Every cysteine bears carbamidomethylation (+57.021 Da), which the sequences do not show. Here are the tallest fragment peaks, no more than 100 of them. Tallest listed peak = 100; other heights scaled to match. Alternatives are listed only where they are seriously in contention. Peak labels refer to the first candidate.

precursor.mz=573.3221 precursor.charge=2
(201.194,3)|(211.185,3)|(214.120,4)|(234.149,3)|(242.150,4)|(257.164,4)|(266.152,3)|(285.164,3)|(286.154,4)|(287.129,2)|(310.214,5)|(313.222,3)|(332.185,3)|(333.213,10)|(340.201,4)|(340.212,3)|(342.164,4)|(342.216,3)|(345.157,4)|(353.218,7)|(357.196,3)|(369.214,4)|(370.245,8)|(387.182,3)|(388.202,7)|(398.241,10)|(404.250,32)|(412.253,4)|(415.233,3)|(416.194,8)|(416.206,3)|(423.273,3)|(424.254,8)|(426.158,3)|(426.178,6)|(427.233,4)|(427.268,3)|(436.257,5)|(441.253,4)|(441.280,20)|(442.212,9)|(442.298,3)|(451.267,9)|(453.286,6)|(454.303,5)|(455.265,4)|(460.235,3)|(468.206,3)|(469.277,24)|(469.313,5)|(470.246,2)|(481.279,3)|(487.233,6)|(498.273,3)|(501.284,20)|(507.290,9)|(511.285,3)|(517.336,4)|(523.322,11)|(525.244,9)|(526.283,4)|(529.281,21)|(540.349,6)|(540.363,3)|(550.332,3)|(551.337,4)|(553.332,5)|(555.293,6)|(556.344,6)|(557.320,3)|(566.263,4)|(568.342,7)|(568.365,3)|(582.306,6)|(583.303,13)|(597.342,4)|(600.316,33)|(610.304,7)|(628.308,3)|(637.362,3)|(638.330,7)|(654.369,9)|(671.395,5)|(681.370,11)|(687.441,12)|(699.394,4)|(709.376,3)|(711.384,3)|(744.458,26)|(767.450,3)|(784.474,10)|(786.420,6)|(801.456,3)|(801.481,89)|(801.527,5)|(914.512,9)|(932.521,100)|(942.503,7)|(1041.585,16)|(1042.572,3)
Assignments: 932.521 y10, 801.481 y9, 404.250 y4, 744.458 y8, 687.441 y7, 333.213 y3, 507.290 y11-H2O 2+, 914.512 y10-H2O, 556.344 y6-H2O, 345.157 b3, 242.150 internal-GLA, 517.336 y5, 214.120 b2, 234.149 y2, 557.320 y6-NH3
Rank 1: NVMGGLGLAVSK (confidence 0.99)
Molecular formula: C49H88N14O15S | Bonds covered: 8 of 11 | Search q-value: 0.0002 | Source protein: Hemoglobin, alpha embryonic 5 (LOC116044345, A0A8D0D5R6) | Position in protein: 63-74 | Measured neutral mass: 1144.630 Da

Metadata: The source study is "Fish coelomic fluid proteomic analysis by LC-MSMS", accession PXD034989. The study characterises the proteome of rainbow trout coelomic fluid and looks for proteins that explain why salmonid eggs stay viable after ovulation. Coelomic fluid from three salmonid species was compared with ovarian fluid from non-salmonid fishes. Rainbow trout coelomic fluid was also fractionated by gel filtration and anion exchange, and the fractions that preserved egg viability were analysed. Digested with trypsin. Acquisition was done on timsTOF Pro.